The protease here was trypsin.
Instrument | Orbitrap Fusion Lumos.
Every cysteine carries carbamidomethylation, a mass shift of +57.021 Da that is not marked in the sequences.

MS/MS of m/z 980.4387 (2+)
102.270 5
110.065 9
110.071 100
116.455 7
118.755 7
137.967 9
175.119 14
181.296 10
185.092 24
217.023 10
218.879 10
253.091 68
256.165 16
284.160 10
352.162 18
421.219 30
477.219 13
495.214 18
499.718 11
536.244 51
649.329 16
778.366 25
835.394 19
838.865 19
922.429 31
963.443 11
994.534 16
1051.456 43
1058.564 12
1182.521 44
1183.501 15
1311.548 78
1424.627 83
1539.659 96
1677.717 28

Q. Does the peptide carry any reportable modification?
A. Yes, the peptide bears acetylation on the N-terminus.

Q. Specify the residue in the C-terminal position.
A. Residue: arginine (R).

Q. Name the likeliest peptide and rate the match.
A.
- (ac)-AAVHDLEMESMNLNMGR - secure, 99%

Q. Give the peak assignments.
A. [(175.119, "y1"), (477.219, "y4"), (835.394, "y7"), (922.429, "y8"), (1051.456, "y9"), (1182.521, "y10"), (1311.548, "y11"), (1424.627, "y12"), (1539.659, "y13"), (838.865, "y14^2"), (185.092, "b2"), (284.160, "b3"), (421.219, "b4"), (536.244, "b5"), (649.329, "b6"), (778.366, "b7"), (256.165, "a3"), (253.091, "int. HD"), (352.162, "int. VHD"), (110.071, "immonium H")]

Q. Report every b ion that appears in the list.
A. b2, b3, b4, b5, b6 and b7.